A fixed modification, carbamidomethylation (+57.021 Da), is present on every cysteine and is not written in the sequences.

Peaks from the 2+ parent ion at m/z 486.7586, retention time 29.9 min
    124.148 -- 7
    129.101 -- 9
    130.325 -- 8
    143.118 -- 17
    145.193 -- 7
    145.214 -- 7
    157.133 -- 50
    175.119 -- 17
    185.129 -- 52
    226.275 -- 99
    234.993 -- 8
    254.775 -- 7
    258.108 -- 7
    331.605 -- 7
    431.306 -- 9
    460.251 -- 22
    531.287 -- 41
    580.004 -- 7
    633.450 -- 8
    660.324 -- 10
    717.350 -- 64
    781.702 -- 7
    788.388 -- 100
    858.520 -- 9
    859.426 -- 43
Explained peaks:
* 175.12 = y1
* 460.25 = y4
* 531.29 = y5
* 660.32 = y6
* 717.35 = y7
* 788.39 = y8
* 859.43 = y9
* 185.13 = b2
* 157.13 = a2
* 258.11 = int. AGE
First choice: LAAGEAGVER
Estimated confidence: 0.99
Elemental formula: C40H69N13O15 | Theoretical neutral mass: 971.5036 Da | Error: -1.0 ppm | Backbone bonds with an ion: 7 of 9 | Taxon: Chlamydomonas reinhardtii | Measured neutral mass: 971.503 Da

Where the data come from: The study covers Synechocystis sp. PCC 6803 and Chlamydomonas reinhardtii. The sample: extract: co-immunoprecipitation eluate, in-gel trypsin digest. Digested with trypsin. Fragmentation by HCD.